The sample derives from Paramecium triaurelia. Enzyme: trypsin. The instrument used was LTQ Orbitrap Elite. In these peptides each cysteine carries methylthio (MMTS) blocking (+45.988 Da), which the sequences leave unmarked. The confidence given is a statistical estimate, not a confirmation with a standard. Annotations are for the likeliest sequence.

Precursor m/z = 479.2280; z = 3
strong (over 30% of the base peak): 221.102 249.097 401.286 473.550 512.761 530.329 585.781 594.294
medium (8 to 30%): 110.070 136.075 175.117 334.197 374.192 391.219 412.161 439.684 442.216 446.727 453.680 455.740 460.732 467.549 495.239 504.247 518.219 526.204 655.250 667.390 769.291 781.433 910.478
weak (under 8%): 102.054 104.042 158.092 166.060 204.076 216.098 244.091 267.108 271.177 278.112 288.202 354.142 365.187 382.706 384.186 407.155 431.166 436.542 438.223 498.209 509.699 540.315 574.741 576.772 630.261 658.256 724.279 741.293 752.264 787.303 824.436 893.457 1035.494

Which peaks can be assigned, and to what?
175.117 -> y1; 288.202 -> y2; 401.286 -> y3; 530.329 -> y4; 667.390 -> y5; 334.197 -> y5++; 781.433 -> y6; 391.219 -> y6++; 910.478 -> y7; 455.740 -> y7++; 512.761 -> y8++; 594.294 -> y9++; 442.216 -> y10+++; 249.097 -> b2; 412.161 -> b3; 526.204 -> b4; 655.250 -> b5; 769.291 -> b6; 453.680 -> b7++; 574.741 -> b9++; 158.092 -> y1-NH3; 271.177 -> y2-NH3; 382.706 -> y6-NH3++; 504.247 -> y8-NH3++; 585.781 -> y9-NH3++; 752.264 -> b6-NH3; 221.102 -> a2; 498.209 -> a4; 741.293 -> a6; 473.550 -> precursor-NH3+++; 216.098 -> int. NE-CO; 244.091 -> int. NE; 267.108 -> int. HE; 278.112 -> int. YN; 407.155 -> int. YNE; 102.054 -> imm. E; 110.070 -> imm. H; 136.075 -> imm. Y

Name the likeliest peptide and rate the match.
[-17.0265]-QHYNENHELLR
P(correct): 99%
Other candidates: none